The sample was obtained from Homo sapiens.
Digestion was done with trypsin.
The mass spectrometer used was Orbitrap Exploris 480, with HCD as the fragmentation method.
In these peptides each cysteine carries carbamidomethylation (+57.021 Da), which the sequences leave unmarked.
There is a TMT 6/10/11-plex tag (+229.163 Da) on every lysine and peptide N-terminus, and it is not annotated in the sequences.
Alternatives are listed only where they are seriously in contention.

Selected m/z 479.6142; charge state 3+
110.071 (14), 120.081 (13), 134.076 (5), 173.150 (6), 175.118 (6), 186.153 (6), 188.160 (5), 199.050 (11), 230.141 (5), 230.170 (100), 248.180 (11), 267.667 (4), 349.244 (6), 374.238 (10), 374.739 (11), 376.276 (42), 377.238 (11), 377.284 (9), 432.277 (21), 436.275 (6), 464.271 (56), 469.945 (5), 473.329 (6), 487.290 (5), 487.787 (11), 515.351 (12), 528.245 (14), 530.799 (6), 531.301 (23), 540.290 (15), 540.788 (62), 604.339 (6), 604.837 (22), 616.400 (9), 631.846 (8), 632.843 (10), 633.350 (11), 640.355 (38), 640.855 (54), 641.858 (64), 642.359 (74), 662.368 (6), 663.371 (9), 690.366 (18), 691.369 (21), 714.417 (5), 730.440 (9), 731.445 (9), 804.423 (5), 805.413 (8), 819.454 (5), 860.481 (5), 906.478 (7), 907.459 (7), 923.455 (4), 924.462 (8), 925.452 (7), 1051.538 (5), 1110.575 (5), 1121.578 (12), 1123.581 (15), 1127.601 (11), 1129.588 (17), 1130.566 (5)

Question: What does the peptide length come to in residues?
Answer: It contains 8 residues.

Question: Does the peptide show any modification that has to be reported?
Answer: No, none.

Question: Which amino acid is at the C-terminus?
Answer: K = lysine.

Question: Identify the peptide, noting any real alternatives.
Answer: FSPENTRK
Probability correct: 0.99
Also possible: n/a

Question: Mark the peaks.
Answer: immonium F 120.081, tag ion 230.170, a1+ 349.244, y4++ 374.238, y1+ 376.276, b1+ 377.238, a2+ 436.275, b2+ 464.271, y6++ 487.290, y2-NH3+ 515.351, y7++ 530.799, y3-NH3+ 616.400, a4+ 662.368, b4+ 690.366, y4-NH3+ 730.440

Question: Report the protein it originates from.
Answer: Antithrombin-III (SERPINC1, P01008), residues 261 to 268; number of other genes with the same peptide: 1.